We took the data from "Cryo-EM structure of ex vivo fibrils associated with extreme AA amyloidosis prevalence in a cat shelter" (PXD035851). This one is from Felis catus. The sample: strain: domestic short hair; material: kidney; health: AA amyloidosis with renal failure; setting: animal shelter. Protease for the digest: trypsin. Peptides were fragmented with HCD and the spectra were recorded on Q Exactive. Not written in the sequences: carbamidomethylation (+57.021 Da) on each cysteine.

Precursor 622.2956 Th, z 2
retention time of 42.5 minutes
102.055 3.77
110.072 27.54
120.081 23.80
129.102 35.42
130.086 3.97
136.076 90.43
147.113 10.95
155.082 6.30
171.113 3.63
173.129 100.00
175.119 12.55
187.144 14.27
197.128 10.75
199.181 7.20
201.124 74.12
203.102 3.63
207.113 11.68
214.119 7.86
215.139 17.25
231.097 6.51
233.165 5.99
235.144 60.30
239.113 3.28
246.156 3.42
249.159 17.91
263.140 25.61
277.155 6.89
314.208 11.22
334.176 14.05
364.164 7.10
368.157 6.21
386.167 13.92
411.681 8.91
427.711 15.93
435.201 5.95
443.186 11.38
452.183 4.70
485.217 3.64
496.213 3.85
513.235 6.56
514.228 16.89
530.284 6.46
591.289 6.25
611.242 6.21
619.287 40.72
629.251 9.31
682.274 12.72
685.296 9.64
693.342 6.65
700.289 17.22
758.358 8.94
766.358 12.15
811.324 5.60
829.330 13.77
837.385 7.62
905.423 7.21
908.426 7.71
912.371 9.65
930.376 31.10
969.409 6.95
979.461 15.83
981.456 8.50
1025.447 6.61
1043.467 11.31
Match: SLLTEADAGHTE (0.99)
Elemental formula: C51H82N14O22
Calculated mass: 1242.5728 Da
Precursor error: +3.1 ppm
Bond coverage: 8 of 11
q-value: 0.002
Precursor neutral mass: 1242.577 Da
Termini: one end was not made by the enzyme
Fragment annotation:
102.055 3.77 <immonium E>
110.072 27.54 <immonium H>
120.081 23.80 <unassigned>
129.102 35.42 <unassigned>
130.086 3.97 <unassigned>
136.076 90.43 <unassigned>
147.113 10.95 <unassigned>
155.082 6.30 <unassigned>
171.113 3.63 <unassigned>
173.129 100.00 <a2>
175.119 12.55 <unassigned>
187.144 14.27 <internal LT-CO>
197.128 10.75 <internal LT-H2O>
199.181 7.20 <unassigned>
201.124 74.12 <b2>
203.102 3.63 <unassigned>
207.113 11.68 <unassigned>
214.119 7.86 <unassigned>
215.139 17.25 <internal LT>
231.097 6.51 <y2-H2O>
233.165 5.99 <unassigned>
235.144 60.30 <unassigned>
239.113 3.28 <internal HT>
246.156 3.42 <unassigned>
249.159 17.91 <unassigned>
263.140 25.61 <unassigned>
277.155 6.89 <unassigned>
314.208 11.22 <b3>
334.176 14.05 <unassigned>
364.164 7.10 <unassigned>
368.157 6.21 <y3-H2O>
386.167 13.92 <y3>
411.681 8.91 <unassigned>
427.711 15.93 <unassigned>
435.201 5.95 <unassigned>
443.186 11.38 <y4>
452.183 4.70 <unassigned>
485.217 3.64 <unassigned>
496.213 3.85 <y5-H2O>
513.235 6.56 <y10-H2O(2+)>
514.228 16.89 <y5>
530.284 6.46 <unassigned>
591.289 6.25 <unassigned>
611.242 6.21 <y6-H2O>
619.287 40.72 <unassigned>
629.251 9.31 <y6>
682.274 12.72 <y7-H2O>
685.296 9.64 <unassigned>
693.342 6.65 <unassigned>
700.289 17.22 <y7>
758.358 8.94 <unassigned>
766.358 12.15 <unassigned>
811.324 5.60 <y8-H2O>
829.330 13.77 <y8>
837.385 7.62 <unassigned>
905.423 7.21 <unassigned>
908.426 7.71 <unassigned>
912.371 9.65 <y9-H2O>
930.376 31.10 <y9>
969.409 6.95 <unassigned>
979.461 15.83 <unassigned>
981.456 8.50 <unassigned>
1025.447 6.61 <y10-H2O>
1043.467 11.31 <y10>